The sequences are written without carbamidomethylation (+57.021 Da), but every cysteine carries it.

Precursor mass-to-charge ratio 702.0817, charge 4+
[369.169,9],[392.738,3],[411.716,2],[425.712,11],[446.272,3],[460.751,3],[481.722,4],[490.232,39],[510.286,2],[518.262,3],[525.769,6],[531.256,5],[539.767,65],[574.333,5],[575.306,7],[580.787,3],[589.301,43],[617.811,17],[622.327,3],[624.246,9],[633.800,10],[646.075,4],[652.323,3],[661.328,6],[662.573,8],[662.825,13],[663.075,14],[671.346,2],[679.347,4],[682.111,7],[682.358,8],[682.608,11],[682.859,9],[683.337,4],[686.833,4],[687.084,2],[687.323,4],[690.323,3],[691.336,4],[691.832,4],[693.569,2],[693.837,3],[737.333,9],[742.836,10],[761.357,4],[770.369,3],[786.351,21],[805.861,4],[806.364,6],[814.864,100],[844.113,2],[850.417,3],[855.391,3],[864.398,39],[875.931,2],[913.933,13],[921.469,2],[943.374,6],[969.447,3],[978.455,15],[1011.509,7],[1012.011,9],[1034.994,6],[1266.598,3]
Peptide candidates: no peptide assigned

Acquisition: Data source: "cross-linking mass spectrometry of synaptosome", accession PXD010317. Species: Mus musculus. Protein cleavage by trypsin. Which instrument and fragmentation? LTQ Orbitrap Elite and CID.